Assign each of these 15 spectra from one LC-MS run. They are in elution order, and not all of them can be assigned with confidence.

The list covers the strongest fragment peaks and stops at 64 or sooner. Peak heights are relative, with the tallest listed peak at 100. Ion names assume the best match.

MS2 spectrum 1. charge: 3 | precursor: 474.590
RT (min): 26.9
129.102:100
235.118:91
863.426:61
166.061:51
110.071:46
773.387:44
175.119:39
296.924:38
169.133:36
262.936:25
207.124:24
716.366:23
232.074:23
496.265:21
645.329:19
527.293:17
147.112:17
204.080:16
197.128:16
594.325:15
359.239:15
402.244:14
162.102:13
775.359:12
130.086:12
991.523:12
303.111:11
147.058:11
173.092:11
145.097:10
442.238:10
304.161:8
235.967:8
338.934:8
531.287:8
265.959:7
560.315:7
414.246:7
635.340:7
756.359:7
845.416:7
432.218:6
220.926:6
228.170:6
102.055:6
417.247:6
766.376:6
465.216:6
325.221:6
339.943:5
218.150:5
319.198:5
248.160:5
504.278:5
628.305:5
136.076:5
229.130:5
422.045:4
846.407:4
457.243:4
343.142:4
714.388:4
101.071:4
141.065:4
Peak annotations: 147.112 [y1 +K] | 248.160 [y2 +T] | 319.198 [y3 +A] | 635.340 [y6 +NTT] | 766.376 [y7 +M] | 863.426 [y8 +P] | 432.218 [y8++] | 991.523 [y9 +K] | 496.265 [y9++] | 594.325 [y11++ +PV] | 442.238 [y12+++ +H] | 235.118 [b2 +PH] | 129.102 [y1-H2O] | 130.086 [y1-NH3] | 845.416 [y8-H2O] | 846.407 [y8-NH3] | 207.124 [a2] | 325.221 [internal PVK] | 343.142 [internal PMN] | 110.071 [H immonium]
Interpretation: PHPVKPMNTTATK - firm, 99%
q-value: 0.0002
Residues the ladder does not order: P3-V4, N8-T10

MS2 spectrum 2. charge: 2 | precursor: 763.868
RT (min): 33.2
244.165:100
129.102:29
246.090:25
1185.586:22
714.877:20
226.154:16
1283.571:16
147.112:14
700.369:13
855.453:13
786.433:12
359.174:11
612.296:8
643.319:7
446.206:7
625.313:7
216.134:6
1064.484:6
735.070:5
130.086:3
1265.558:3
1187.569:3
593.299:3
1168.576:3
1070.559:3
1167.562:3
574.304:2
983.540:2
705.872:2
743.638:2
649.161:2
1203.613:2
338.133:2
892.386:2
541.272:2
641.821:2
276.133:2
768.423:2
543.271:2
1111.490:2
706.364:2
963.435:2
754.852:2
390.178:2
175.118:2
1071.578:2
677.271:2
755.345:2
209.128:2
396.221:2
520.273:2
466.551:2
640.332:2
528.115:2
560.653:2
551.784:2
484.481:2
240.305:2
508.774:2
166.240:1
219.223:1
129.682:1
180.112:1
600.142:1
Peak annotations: 147.112 [y1 +K] | 244.165 [y2 +P] | 786.433 [y7] | 541.272 [y9++ +KS(ph)] | 246.090 [b2 +MN] | 359.174 [b3 +L] | 446.206 [b4 +S] | 574.304 [b5 +K] | 1283.571 [b11] | 129.102 [y1-H2O] | 130.086 [y1-NH3] | 226.154 [y2-H2O] | 768.423 [y7-H2O] | 855.453 [y8-H3PO4] | 643.319 [b6-H3PO4] | 1070.559 [b10-H3PO4] | 1185.586 [b11-H3PO4] | 1265.558 [b11-H2O] | 593.299 [b11-H3PO4++] | 641.821 [b12-H3PO4++] | 714.877 [p-H3PO4++] | 216.134 [internal SK] | 640.332 [internal PTKTDP]
Interpretation: MNLSKS(ph)PTKTDPK - firm, 99%
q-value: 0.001
Residues the ladder does not order: M1-N2, P7-D11

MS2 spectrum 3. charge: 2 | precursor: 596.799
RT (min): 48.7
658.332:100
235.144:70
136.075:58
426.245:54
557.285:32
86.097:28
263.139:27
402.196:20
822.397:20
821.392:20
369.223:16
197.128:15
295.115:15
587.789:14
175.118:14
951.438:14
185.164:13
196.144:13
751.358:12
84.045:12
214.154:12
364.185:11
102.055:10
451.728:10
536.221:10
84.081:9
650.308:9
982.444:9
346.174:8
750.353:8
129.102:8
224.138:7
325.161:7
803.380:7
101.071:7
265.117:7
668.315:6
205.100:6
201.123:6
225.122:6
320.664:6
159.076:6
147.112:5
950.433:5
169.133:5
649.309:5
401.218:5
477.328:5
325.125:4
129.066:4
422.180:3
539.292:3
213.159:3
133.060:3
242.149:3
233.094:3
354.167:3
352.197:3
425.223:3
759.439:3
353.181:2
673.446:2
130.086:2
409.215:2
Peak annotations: 175.118 [y1 +R] | 422.180 [y3 +SC(cam)] | 536.221 [y4 +N] | 649.309 [y5 +L] | 325.161 [y5++] | 750.353 [y6 +T] | 821.392 [y7 +A] | 950.433 [y8 +E] | 242.149 [b2 +QL] | 803.380 [y7-H2O] | 402.196 [y7-H2O++] | 224.138 [b2-H2O] | 225.122 [b2-NH3] | 353.181 [b3-H2O] | 354.167 [b3-NH3] | 101.071 [a1] | 214.154 [a2] | 84.045 [E-H2O immonium] | 86.097 [L/I immonium] | 102.055 [E immonium] | 650.308 [y5 M+1] | 751.358 [y6 M+1] | 822.397 [y7 M+1] | 951.438 [y8 M+1]
Interpretation: QLEATLNSC(cam)R via the M+1 peak - good, 90%
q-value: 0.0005
Residues the ladder does not order: Q1-L2, S8-C9

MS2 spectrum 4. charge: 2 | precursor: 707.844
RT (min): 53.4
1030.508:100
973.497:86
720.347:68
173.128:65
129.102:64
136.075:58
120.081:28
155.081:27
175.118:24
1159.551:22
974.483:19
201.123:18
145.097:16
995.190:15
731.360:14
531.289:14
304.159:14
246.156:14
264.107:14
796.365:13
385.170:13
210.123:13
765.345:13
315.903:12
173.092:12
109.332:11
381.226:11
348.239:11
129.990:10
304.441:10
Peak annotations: 175.118 [y1 +R] | 304.159 [y2 +E] | 720.347 [y6] | 973.497 [y9 +PGV] | 1030.508 [y10 +G] | 1159.551 [y11 +E] | 155.081 [b2 +PG] | 385.170 [b4 +TE] | 173.128 [internal SI-CO] | 201.123 [internal SI]
Interpretation: PGTEGPGVSISEER - firm, 99%
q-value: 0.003
Residues the ladder does not order: P1-G2, P6-V8, S9-E12

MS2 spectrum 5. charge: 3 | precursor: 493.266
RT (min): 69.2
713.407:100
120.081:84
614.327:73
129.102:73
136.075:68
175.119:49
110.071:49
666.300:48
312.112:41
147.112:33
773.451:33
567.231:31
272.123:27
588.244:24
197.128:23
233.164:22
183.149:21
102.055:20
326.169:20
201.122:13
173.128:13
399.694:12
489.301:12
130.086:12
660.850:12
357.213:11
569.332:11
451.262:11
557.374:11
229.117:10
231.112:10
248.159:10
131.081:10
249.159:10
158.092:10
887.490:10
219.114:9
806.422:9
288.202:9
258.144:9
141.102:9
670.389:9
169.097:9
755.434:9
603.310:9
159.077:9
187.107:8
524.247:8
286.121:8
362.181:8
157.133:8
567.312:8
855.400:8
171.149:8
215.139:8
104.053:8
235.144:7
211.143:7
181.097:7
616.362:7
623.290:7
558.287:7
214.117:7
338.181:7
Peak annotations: 147.112 [y1 +K] | 616.362 [y5] | 713.407 [y6 +P] | 357.213 [y6++] | 312.112 [b2 +HC(pam)] | 567.231 [b5 +PSA] | 666.300 [b6 +V] | 129.102 [y1-H2O] | 130.086 [y1-NH3] | 258.144 [y2-NH3] | 326.169 [internal PVE] | 567.312 [internal PVELQ] | 102.055 [E immonium] | 110.071 [H immonium]
Interpretation: HC(pam)PSAVVPVELQK - fair, 75%

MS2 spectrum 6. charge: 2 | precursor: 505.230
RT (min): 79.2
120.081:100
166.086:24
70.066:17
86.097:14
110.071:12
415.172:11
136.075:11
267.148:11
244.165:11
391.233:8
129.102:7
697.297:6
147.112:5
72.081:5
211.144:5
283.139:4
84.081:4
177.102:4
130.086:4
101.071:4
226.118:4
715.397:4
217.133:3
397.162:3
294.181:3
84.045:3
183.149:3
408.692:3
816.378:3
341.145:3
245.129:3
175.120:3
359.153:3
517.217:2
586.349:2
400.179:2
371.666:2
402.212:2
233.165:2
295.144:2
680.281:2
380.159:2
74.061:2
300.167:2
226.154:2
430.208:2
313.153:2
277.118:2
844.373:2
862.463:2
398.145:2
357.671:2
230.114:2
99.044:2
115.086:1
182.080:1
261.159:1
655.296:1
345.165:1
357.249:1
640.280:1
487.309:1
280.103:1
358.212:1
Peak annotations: 166.086 [y1 +F] | 313.153 [y2 +F] | 415.172 [b3 +YNH] | 640.280 [b5 +PQ] | 697.297 [b6 +G] | 844.373 [b7 +F] | 295.144 [y2-H2O] | 397.162 [b3-H2O] | 398.145 [b3-NH3] | 680.281 [b6-NH3] | 816.378 [a7] | 226.118 [internal PQ] | 283.139 [internal PQG] | 430.208 [internal PQGF] | 70.066 [P immonium] | 84.045 [Q-NH3 immonium] | 101.071 [Q immonium] | 110.071 [H immonium] | 120.081 [F immonium] | 136.075 [Y immonium]
Interpretation: YNHPQGFF - good, 90%
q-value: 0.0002
Termini: one end was not made by the enzyme
Residues the ladder does not order: Y1-H3, P4-Q5

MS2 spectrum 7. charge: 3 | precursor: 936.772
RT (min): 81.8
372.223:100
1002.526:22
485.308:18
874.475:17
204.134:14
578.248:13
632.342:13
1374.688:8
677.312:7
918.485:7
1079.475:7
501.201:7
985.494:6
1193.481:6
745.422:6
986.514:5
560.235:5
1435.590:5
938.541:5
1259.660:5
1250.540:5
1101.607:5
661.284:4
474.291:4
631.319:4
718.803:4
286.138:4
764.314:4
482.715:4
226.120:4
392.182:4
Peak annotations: 204.134 [y2 +GK] | 372.223 [y4 +PA] | 485.308 [y5 +I] | 632.342 [y6 +M(ox)] | 745.422 [y7 +I] | 874.475 [y8 +E] | 1002.526 [y9 +Q] | 1101.607 [y10 +V] | 1259.660 [y12 +GT] | 1193.481 [b12] | 1435.590 [b15 +GGQ] | 985.494 [y9-NH3] | 226.120 [internal PAG]
Interpretation: GGPPGQFHDNAN(deam)GGQNGTVQEIM(ox)IPAGK - tentative, 45% or GGPPGQFHDNANGGQN(deam)GTVQEIM(ox)IPAGK - speculative, 30% or GGPPGQFHDN(deam)ANGGQNGTVQEIM(ox)IPAGK - speculative, 5%
Localization is not certain.

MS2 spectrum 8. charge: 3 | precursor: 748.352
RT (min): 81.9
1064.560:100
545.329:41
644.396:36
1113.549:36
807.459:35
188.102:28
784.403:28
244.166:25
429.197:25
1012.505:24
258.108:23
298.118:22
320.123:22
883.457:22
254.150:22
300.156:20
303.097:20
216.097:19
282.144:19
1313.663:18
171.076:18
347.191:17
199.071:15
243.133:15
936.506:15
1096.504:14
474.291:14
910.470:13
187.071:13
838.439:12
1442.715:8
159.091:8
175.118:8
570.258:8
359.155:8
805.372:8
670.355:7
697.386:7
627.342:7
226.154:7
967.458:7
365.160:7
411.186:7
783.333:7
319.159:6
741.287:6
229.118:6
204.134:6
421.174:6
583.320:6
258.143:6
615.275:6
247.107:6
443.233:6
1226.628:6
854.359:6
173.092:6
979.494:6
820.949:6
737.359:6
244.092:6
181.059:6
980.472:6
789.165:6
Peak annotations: 347.191 [y3 +AEK] | 583.320 [y5 +HV] | 670.355 [y6 +S] | 784.403 [y7 +N] | 883.457 [y8 +V] | 1012.505 [y9 +E] | 1113.549 [y10 +T] | 1226.628 [y11 +L] | 1313.663 [y12 +S] | 1442.715 [y13 +E] | 216.097 [b2 +NT] | 258.143 [y2-H2O] | 199.071 [b2-NH3] | 783.333 [b8-H2O] | 188.102 [a2] | 282.144 [internal VAE-H2O] | 300.156 [internal VAE]
Interpretation: NTN(deam)GGQDLESLTEVNSHVAEK - good, 85%
Residues the ladder does not order: N1-T2, N3-L8, H17-V18, A19-K21

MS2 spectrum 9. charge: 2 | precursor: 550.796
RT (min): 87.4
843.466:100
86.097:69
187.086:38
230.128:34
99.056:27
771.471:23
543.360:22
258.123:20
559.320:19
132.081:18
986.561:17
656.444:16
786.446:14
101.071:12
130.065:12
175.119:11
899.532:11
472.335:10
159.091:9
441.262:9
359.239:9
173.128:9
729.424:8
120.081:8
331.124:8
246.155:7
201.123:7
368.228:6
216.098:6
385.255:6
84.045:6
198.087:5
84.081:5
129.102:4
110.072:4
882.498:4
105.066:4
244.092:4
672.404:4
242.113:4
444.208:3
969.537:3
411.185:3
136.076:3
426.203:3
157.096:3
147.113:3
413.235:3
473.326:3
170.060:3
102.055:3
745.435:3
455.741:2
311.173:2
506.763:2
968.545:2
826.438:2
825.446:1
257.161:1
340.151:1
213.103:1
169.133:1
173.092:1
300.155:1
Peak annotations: 175.119 [y1 +R] | 385.255 [y3 +PL] | 559.320 [y5 +SS] | 672.404 [y6 +L] | 729.424 [y7 +G] | 786.446 [y8 +G] | 843.466 [y9 +G] | 258.123 [b2 +AW] | 368.228 [y3-NH3] | 826.438 [y9-NH3] | 413.235 [y9-H2O++] | 506.763 [y10-NH3++] | 230.128 [a2] | 173.128 [internal LS-CO] | 201.123 [internal LS] | 86.097 [L/I immonium] | 159.091 [W immonium]
Interpretation: AWGGGLSSPLR - firm, 99%
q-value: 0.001
Termini: one end was not made by the enzyme
Residues the ladder does not order: A1-W2, P9-L10

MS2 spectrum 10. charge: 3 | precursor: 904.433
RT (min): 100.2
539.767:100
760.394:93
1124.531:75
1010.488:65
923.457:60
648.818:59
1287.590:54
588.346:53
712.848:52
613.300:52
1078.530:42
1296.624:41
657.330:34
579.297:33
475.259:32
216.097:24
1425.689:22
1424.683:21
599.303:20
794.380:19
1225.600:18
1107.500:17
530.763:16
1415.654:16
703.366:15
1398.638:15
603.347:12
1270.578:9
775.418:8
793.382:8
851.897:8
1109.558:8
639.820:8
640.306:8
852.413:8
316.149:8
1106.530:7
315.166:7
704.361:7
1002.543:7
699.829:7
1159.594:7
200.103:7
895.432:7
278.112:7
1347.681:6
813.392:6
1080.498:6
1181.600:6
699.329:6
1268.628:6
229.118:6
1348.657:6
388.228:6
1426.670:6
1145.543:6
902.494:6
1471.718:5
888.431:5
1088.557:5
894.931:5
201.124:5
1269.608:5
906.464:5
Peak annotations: 388.228 [y4] | 475.259 [y5 +S] | 588.346 [y6 +I] | 703.366 [y7 +D] | 760.394 [y8 +G] | 923.457 [y9 +Y] | 1010.488 [y10 +S] | 1124.531 [y11 +N] | 1287.590 [y12 +Y] | 1415.654 [y13 +Q] | 579.297 [b5] | 775.418 [b7 +PV] | 1078.530 [b10 +STD] | 539.767 [b10++] | 1225.600 [b11 +F] | 613.300 [b11++] | 1296.624 [b12 +A] | 648.818 [b12++] | 1424.683 [b13 +Q] | 712.848 [b13++] | 794.380 [b14++ +Y] | 1106.530 [y11-H2O] | 1107.500 [y11-NH3] | 1270.578 [y12-NH3] | 1398.638 [y13-NH3] | 699.329 [y13-H2O++] | 530.763 [b10-H2O++] | 639.820 [b12-H2O++] | 640.306 [b12-NH3++] | 1268.628 [a12] | 200.103 [internal AQ] | 201.124 [internal IS] | 229.118 [internal DI] | 278.112 [internal YN] | 315.166 [internal ISGG] | 316.149 [internal DIS] | 699.829 [y13-H2O++ M+1] | 1425.689 [b13 M+1]
Interpretation: N(deam)GLHRPVSTDFAQYNSYGDISGGVR - good, 90%
Residues the ladder does not order: N1-R5, P6-V7, S8-D10, G22-R25

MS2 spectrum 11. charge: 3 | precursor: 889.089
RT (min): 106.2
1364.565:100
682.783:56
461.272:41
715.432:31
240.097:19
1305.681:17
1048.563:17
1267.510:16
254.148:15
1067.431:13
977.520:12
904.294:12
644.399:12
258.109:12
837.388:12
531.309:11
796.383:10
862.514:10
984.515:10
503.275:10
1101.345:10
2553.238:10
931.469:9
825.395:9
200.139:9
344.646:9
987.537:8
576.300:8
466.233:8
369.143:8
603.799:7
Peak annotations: 461.272 [y4] | 576.300 [y5 +N(deam)] | 1067.431 [y9] | 1267.510 [y11 +AE] | 1364.565 [y12 +P] | 682.783 [y12++] | 931.469 [b9]
Interpretation: VSTTENSLVALSVPAEDDTC(cam)N(deam)SQVK - good, 90%
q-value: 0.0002
Residues the ladder does not order: V1-V9, A10-V13, A15-E16, D17-C20, S22-K25

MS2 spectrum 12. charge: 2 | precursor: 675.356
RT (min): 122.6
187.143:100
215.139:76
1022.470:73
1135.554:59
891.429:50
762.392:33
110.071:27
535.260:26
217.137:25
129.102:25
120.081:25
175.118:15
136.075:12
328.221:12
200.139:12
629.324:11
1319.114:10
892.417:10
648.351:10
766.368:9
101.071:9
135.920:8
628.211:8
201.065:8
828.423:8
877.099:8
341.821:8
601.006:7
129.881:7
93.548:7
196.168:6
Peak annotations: 175.118 [y1 +R] | 535.260 [y4 +SSW] | 648.351 [y5 +I] | 762.392 [y6 +N] | 891.429 [y7 +E] | 1022.470 [y8 +M] | 1135.554 [y9 +L] | 215.139 [b2 +TL] | 328.221 [b3 +L] | 187.143 [a2]
Interpretation: TLLMENISSWR - good, 90%
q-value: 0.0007
Residues the ladder does not order: T1-L2, S8-W10

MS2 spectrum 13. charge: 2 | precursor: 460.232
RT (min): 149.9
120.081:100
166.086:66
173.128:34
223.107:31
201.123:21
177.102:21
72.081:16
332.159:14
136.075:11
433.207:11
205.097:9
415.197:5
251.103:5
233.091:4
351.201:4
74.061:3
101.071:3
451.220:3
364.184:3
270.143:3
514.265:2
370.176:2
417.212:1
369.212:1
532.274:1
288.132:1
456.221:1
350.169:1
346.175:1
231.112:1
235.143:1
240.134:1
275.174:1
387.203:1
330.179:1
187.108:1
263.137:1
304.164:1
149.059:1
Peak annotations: 166.086 [y1 +F] | 223.107 [y2 +G] | 370.176 [y3 +F] | 201.123 [b2 +TV] | 364.184 [b3 +Y] | 451.220 [b4 +S] | 205.097 [y2-H2O] | 346.175 [b3-H2O] | 433.207 [b4-H2O] | 532.274 [b5-H2O] | 74.061 [a1] | 173.128 [a2] | 187.108 [internal SV] | 233.091 [internal YS-H2O] | 235.143 [internal VY-CO] | 251.103 [internal YS] | 263.137 [internal VY] | 304.164 [internal VFG] | 332.159 [internal VYS-H2O] | 350.169 [internal VYS] | 72.081 [V immonium] | 120.081 [F immonium] | 136.075 [Y immonium]
Interpretation: TVYSVFGF - firm, 99%
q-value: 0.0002
Termini: one end was not made by the enzyme
Residues the ladder does not order: T1-V2

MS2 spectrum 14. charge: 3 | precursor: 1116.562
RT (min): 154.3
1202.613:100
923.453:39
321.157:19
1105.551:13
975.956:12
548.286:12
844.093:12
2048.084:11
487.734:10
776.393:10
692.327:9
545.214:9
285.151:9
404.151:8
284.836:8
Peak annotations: 321.157 [y2 +C(pam)K] | 548.286 [y4 +NI] | 776.393 [y6 +VE] | 1105.551 [y9 +TLD] | 1202.613 [y10 +P] | 923.453 [y17++] | 692.327 [b6]
Interpretation: DYVNSLLVQGGVGSLPGTSDSVPTLDVENIC(pam)K - tentative, 40%

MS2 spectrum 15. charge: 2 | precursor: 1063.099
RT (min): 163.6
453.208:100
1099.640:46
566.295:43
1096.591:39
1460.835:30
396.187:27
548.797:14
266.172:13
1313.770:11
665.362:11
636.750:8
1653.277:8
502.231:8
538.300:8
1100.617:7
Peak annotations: 1099.640 [y10] | 1313.770 [y12 +TL] | 1460.835 [y13 +F] | 396.187 [b4] | 453.208 [b5 +G] | 566.295 [b6 +L] | 665.362 [b7 +V] | 538.300 [a6]
Interpretation: LN(-nh3)GQGLVFTLPLTDQVSVIK - speculative, 25% or LNGQ(-nh3)GLVFTLPLTDQVSVIK - speculative, 10%
Localization is not certain.

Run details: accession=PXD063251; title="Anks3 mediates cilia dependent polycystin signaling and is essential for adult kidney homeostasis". The origin of the sample is Mus musculus. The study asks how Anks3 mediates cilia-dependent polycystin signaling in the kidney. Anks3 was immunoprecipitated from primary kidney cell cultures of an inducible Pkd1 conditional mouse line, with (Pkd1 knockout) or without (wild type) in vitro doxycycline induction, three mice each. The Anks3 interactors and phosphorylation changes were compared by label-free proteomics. Conditions of this sample: strain: Pkd1 flox/flox; Pax8rtTA; TetOCre; material: primary kidney cell culture; extract: anti-Anks3 immunoprecipitate, 75 kDa gel band. Digestion was done with trypsin. For these measurements the instrument was Q Exactive Plus.